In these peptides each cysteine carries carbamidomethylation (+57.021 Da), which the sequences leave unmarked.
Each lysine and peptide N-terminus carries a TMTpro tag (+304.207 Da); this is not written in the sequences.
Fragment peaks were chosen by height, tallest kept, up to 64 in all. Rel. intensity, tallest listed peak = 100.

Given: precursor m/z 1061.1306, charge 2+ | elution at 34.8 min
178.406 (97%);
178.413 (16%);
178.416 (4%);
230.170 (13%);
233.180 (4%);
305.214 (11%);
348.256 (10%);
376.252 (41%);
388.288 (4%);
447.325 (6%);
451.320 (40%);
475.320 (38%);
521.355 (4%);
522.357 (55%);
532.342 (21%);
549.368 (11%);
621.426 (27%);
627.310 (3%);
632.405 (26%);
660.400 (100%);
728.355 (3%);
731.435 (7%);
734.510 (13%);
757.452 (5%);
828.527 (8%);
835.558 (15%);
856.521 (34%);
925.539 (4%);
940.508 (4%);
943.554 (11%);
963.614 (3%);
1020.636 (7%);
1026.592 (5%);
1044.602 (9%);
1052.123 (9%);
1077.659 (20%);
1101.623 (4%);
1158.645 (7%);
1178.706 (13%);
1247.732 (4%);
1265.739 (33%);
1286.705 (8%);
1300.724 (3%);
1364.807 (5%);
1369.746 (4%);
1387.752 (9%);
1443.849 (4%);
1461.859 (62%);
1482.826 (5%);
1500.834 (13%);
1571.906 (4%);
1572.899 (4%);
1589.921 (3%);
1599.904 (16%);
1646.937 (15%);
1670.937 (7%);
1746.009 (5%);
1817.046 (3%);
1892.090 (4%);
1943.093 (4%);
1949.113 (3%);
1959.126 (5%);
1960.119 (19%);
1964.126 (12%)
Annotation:
- 451.320: y1 +K
- 522.357: y2 +A
- 621.426: y3 +V
- 734.510: y4 +L
- 835.558: y5 +T
- 963.614: y6 +Q
- 1020.636: y7 +G
- 1077.659: y8 +G
- 1178.706: y9 +T
- 1265.739: y10 +S
- 1364.807: y11 +V
- 1461.859: y12 +P
- 731.435: y12²⁺
- 1589.921: y13 +Q
- 1646.937: y14 +G
- 1746.009: y15 +V
- 376.252: b1 +A
- 475.320: b2 +V
- 532.342: b3 +G
- 660.400: b4 +Q
- 757.452: b5 +P
- 856.521: b6 +V
- 943.554: b7 +S
- 1044.602: b8 +T
- 1101.623: b9 +G
- 1158.645: b10 +G
- 1286.705: b11 +Q
- 1387.752: b12 +T
- 1500.834: b13 +L
- 1599.904: b14 +V
- 1670.937: b15 +A
- 1247.732: y10-H2O
- 1443.849: y12-H2O
- 1571.906: y13-H2O
- 1572.899: y13-NH3
- 925.539: b7-H2O
- 1026.592: b8-H2O
- 1369.746: b12-H2O
- 1482.826: b13-H2O
- 348.256: a1
- 447.325: a2
- 632.405: a4
- 828.527: a6
- 1052.123: prec-H2O²⁺
- 305.214: intact tag
Putative peptide: AVGQPVSTGGQTLVAK
Estimated confidence: high
Modified residues: only the fixed ones | Chemical formula: C81[13C]14H163N21[15N]4O28 | Share of listed intensity explained: 77% | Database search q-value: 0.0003 | Source protein: Myocardin-related transcription factor B (MRTFB, Q9ULH7) | Position in protein: 649-664 | Measured neutral mass: 2120.247 Da | Specificity: one end was not made by the enzyme

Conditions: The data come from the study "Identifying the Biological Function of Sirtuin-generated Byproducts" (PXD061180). This sample is of Homo sapiens origin. Conditions of this sample: strain: HCT116; material: cell lysate; extract: soluble fraction after 48-58 °C heat gradient; multiplexed treatments: water control, O-acetyl-ADP-ribose, ADP-ribose, nicotinamide, NAD, AMP (1 mM each). Enzyme used for proteolysis: trypsin. MS instrument: Orbitrap Fusion Lumos | fragmentation: HCD.